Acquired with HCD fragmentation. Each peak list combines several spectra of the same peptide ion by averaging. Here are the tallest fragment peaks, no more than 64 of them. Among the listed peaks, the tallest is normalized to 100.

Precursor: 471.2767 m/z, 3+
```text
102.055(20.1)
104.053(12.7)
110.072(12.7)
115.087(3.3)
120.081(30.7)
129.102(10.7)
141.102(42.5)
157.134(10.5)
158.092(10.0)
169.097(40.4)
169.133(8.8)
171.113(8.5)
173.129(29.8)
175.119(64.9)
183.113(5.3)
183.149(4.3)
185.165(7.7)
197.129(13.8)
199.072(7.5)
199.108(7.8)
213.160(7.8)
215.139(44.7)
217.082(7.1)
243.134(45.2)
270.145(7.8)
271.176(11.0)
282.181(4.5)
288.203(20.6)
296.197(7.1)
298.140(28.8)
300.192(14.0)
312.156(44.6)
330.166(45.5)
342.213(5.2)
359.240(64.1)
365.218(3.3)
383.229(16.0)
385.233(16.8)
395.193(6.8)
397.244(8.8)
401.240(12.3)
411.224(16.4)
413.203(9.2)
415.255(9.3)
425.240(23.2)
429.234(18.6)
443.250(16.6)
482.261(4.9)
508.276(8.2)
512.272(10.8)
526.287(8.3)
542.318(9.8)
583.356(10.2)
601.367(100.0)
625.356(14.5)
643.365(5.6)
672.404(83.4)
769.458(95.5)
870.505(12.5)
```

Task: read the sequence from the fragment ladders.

With a charge of 3+, the precursor at m/z 471.2767 amounts to 1410.808 Da as a neutral molecule.

Start at 19.018 (water plus a proton) and follow the y series from the C-terminus:
y1 175.119: +156.101 = R
y2 288.203: +113.084 = L/I
y3 359.240: +71.037 = A
y5 601.367: +242.127 = a mass that would fit E + L/I, or K + N
y6 672.404: +71.037 = A
y7 769.458: +97.054 = P
y8 870.505: +101.047 = T
Last y -> MH+ (whole peptide): 541.31 = an unassigned stretch

The b ions, taken from the N-terminus, build up from a proton (1.007):
b2 243.134: +242.127 = a mass that would fit E + L/I, or K + N
b3 330.166: +87.032 = S
b4 443.250: +113.084 = L/I
b5 542.318: +99.068 = V
b6 643.365: +101.047 = T

That gives <gap 242.127>SLVTPA<gap 242.127>ALR; these steps do not settle the rest. L is written for L/I.

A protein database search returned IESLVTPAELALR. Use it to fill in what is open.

IE accounts for the 242.127 gap (calc. 242.127).
EL accounts for the 242.127 gap (calc. 242.127).
The whole peptide comes to 1410.808 Da, against 1410.808 measured.

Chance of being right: 99%
Labelled peaks: 102.055 -> imm(E) | 141.102 -> int(PA-CO) | 158.092 -> y1-NH3 | 169.097 -> int(PA) | 171.113 -> int(TP-CO) | 175.119 -> y1 | 185.165 -> int(LV-CO) | 199.072 -> int(ES-H2O) | 199.108 -> int(TP) | 213.160 -> int(LV) | 215.139 -> a2 | 217.082 -> int(ES) | 243.134 -> b2 | 270.145 -> int(TPA) | 271.176 -> y2-NH3 | 282.181 -> int(SLV-H2O) | 288.203 -> y2 | 298.140 -> int(PAE) | 300.192 -> int(SLV) | 312.156 -> b3-H2O | 330.166 -> b3 | 342.213 -> y3-NH3 | 359.240 -> y3 | 385.233 -> y7^2 | 401.240 -> int(SLVT) | 411.224 -> int(PAEL) | 415.255 -> a4 | 425.240 -> b4-H2O | 429.234 -> int(ESLV) | 443.250 -> b4 | 482.261 -> int(PAELA) | 542.318 -> b5 | 583.356 -> y5-H2O | 601.367 -> y5 | 625.356 -> b6-H2O | 643.365 -> b6 | 672.404 -> y6 | 769.458 -> y7 | 870.505 -> y8